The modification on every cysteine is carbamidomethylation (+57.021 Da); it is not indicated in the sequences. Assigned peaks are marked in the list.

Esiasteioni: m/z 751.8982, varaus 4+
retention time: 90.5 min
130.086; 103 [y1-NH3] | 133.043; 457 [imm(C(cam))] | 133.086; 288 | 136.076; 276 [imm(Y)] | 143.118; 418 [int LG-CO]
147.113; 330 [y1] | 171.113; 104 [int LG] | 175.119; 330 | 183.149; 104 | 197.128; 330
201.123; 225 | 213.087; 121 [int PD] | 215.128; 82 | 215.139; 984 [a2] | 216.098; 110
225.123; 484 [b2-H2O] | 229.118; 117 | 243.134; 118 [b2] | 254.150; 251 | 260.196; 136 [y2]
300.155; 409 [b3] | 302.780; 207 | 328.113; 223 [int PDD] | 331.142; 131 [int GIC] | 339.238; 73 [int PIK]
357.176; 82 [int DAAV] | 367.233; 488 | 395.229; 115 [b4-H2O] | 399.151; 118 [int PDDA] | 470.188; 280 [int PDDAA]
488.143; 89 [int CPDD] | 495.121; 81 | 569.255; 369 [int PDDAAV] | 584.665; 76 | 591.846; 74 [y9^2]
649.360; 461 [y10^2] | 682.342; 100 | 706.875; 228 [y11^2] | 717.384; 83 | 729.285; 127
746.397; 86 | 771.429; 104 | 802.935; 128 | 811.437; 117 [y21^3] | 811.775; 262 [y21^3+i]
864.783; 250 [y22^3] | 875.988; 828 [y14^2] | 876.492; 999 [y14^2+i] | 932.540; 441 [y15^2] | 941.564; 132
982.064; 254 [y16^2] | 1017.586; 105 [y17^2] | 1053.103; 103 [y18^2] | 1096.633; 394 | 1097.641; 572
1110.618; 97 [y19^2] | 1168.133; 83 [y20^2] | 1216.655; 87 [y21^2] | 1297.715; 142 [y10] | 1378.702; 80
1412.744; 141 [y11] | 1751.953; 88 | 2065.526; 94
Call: ELGICPDDAAVIPIKN[Deamidated]N[Deamidated]RFYTIEILK, 99%
Modified residues: deamidation on N16 and deamidation on N17
Elemental formula: C136H218N32O42S
Calculated mass: 3003.5627 Da
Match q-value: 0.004
Protein match: Prolactin-inducible protein (PIP, P12273)
Residues: 119-144
Protein's organism: Homo sapiens
Order not shown by the fragments: E1-L2, P13-K15, R18-I24

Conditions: The analysed material came from Homo sapiens. Sample conditions: material: dental calculus; extract: demineralized, SP3 protein extraction. Enzyme: trypsin. The mass spectrometer used for acquisition was Q Exactive.